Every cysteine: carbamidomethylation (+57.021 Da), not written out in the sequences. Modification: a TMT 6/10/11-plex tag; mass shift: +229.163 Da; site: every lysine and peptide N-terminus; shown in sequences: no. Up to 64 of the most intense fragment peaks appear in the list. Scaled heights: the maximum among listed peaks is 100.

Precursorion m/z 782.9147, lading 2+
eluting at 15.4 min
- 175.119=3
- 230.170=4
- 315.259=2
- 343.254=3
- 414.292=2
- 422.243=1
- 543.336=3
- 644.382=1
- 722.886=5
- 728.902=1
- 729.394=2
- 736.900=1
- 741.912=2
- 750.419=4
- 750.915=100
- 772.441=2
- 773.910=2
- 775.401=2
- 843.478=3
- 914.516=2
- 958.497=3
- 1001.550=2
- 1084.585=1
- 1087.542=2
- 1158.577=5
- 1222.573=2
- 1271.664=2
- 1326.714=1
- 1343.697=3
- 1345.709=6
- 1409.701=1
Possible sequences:
* LAETQAASM(ox)IER (0.99)
Modifications: oxidation on M9
Share of listed intensity explained: 83%
Bonds covered: 9 of 11
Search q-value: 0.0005
Protein match: Uncharacterized protein (CHLRE_10g432450v5, A0A2K3D9Y6)
Protein positions: 1037-1048
Species: Chlamydomonas reinhardtii
Order not shown by the fragments: M9-E11
Assigned peaks: 175.119 y1; 230.170 whole tag; 315.259 a1; 343.254 b1; 414.292 b2; 543.336 b3; 644.382 b4; 729.394 y7-CH4SO; 750.915 precursor-CH4SO++; 772.441 b5; 773.910 precursor-H2O++; 843.478 b6; 914.516 b7; 958.497 y9-CH4SO; 1001.550 b8; 1084.585 b9-CH4SO; 1087.542 y10-CH4SO; 1158.577 y11-CH4SO; 1222.573 y11; 1326.714 b11-CH4SO

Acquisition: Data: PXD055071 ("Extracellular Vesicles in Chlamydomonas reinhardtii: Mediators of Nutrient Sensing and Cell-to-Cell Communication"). The sample was prepared from Chlamydomonas reinhardtii. The study examines extracellular vesicles released by the green microalga Chlamydomonas reinhardtii at different growth stages and under nitrogen depletion. EV proteomes were compared across logarithmic growth, nitrogen depletion and plateau (stationary) stage cultures, each in triplicate. Sample details: material: extracellular vesicles from culture medium. Proteolytic enzyme: trypsin. Instrument: Orbitrap Fusion, HCD.